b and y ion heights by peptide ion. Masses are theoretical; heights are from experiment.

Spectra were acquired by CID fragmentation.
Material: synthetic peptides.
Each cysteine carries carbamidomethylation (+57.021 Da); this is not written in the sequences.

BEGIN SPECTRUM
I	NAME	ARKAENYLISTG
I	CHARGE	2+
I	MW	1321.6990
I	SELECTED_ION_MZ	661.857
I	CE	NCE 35
228.146 <4> b2,
264.119 <3> y3,
356.240 <1> b3,
377.203 <3> y4,
417.217 <4> b7++,
427.278 <3> b4,
473.759 <30> b8++,
490.287 <6> y5,
530.301 <100> b9++,
548.288 <4> y10++,
556.320 <10> b5,
573.817 <39> b10++,
624.341 <40> b11++,
626.338 <6> y11++,
653.350 <28> y6,
670.363 <7> b6,
767.393 <3> y7,
833.426 <13> b7,
946.510 <31> b8,
1059.595 <36> b9,
1095.568 <3> y10,
1146.627 <4> b10
END SPECTRUM

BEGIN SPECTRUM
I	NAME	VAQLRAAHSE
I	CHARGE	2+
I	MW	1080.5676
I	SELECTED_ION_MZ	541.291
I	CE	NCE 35
171.113 <2> b2,
235.092 <13> y2,
299.171 <6> b3,
355.719 <1> b7++,
372.151 <23> y3,
392.209 <2> y7++,
412.255 <3> b4,
424.248 <100> b8++,
443.188 <10> y4,
456.238 <40> y8++,
467.764 <92> b9++,
491.757 <60> y9++,
514.226 <28> y5,
568.357 <11> b5,
639.394 <11> b6,
670.327 <12> y6,
710.431 <58> b7,
783.411 <13> y7,
847.490 <44> b8,
911.469 <10> y8,
934.522 <2> b9,
982.506 <1> y9
END SPECTRUM

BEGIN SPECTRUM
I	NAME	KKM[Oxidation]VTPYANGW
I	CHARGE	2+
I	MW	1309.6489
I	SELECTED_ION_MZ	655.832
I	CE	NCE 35
205.097 <18> y1,
262.119 <18> y2,
302.678 <4> b5++,
376.162 <11> y3,
404.233 <7> b3,
447.199 <11> y4,
468.255 <11> b8++,
503.301 <36> b4,
525.276 <46> b9++,
553.787 <82> b10++,
591.784 <14> y10++,
604.349 <82> b5,
610.262 <11> y5,
701.401 <4> b6,
707.315 <100> y6,
808.362 <36> y7,
864.465 <25> b7,
935.502 <46> b8,
1049.545 <18> b9,
1054.466 <7> y9,
1106.566 <21> b10,
1182.561 <11> y10
END SPECTRUM

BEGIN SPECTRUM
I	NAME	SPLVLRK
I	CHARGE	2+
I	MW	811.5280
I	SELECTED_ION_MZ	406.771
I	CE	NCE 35
147.113 <6> y1,
185.092 <29> b2,
298.176 <37> b3,
303.214 <11> y2,
314.729 <49> y5++,
333.719 <19> b6++,
363.255 <100> y6++,
397.245 <93> b4,
416.298 <71> y3,
510.329 <3> b5,
515.366 <79> y4,
628.450 <66> y5,
666.430 <21> b6,
725.503 <1> y6
END SPECTRUM

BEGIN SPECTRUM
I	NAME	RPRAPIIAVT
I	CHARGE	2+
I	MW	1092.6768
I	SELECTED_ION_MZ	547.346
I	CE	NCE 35
219.134 <2> y2,
254.161 <8> b2,
346.222 <9> b6++,
403.255 <24> y4,
410.262 <3> b3,
438.282 <95> b8++,
481.299 <3> b4,
487.817 <100> b9++,
516.339 <50> y5,
613.392 <1> y6,
684.429 <1> y7,
691.436 <2> b6,
804.520 <3> b7,
840.530 <10> y8,
875.557 <10> b8,
937.583 <9> y9,
974.626 <1> b9
END SPECTRUM

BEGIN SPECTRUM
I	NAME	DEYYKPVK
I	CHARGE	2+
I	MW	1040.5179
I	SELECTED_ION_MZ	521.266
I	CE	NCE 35
245.077 <47> b2,
246.181 <6> y2,
317.700 <1> y5++,
343.234 <38> y3,
399.231 <100> y6++,
408.140 <28> b3,
448.213 <1> b7++,
463.753 <48> y7++,
471.329 <32> y4,
571.203 <8> b4,
634.392 <72> y5,
699.298 <1> b5,
796.351 <2> b6,
797.456 <84> y6,
895.420 <19> b7
END SPECTRUM

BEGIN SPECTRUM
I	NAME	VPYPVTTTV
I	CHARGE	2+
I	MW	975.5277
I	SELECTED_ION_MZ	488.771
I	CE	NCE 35
197.128 <2> b2,
219.134 <18> y2,
320.182 <9> y3,
360.192 <14> b3,
421.229 <100> y4,
457.245 <30> b4,
556.313 <55> b5,
617.350 <12> y6,
657.361 <16> b6,
758.408 <27> b7,
859.456 <94> b8,
877.467 <2> y8
END SPECTRUM